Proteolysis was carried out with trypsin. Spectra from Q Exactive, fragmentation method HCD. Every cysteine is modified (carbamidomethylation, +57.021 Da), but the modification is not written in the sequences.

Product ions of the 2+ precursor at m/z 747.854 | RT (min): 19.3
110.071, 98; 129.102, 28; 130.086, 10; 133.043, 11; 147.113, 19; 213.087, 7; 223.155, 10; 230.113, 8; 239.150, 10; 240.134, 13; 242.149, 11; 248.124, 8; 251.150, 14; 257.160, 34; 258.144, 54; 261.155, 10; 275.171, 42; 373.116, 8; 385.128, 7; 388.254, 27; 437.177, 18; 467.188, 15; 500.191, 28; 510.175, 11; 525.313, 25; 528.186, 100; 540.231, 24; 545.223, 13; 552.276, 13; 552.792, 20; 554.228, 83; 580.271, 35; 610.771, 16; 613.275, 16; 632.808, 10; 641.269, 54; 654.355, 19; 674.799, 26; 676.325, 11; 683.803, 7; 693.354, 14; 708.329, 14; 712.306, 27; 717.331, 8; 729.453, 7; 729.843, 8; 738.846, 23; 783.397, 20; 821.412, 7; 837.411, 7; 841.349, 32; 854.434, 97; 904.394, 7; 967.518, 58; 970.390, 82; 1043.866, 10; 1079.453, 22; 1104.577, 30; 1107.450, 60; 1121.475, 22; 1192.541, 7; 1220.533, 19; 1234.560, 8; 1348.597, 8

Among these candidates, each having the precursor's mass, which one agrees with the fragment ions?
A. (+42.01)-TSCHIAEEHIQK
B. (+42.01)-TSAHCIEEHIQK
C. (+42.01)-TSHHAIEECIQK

The answer is A. Matched b and y ions per candidate: 23 for A, 17 for B and 11 for C.

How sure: 99%
Fragment assignments:
- 147.113: y1
- 275.171: y2
- 388.254: y3
- 525.313: y4
- 654.355: y5
- 783.397: y6
- 854.434: y7
- 967.518: y8
- 1104.577: y9
- 552.792: y9^2
- 632.808: y10^2
- 676.325: y11^2
- 528.186: b4
- 641.269: b5
- 712.306: b6
- 841.349: b7
- 970.390: b8
- 1107.450: b9
- 554.228: b9^2
- 1220.533: b10
- 610.771: b10^2
- 1348.597: b11
- 674.799: b11^2
- 129.102: y1-H2O
- 130.086: y1-NH3
- 257.160: y2-H2O
- 258.144: y2-NH3
- 837.411: y7-NH3
- 213.087: b2-H2O
- 373.116: b3-H2O
- 510.175: b4-H2O
- 545.223: b9-H2O^2
- 500.191: a4
- 613.275: a5
- 1079.453: a9
- 1192.541: a10
- 738.846: parent-H2O^2
- 223.155: int(HI-CO)
- 242.149: int(IQ)
- 251.150: int(HI)
- 385.128: int(SCH)
- 467.188: int(AEEH)
- 110.071: immonium H
- 133.043: immonium C(cam)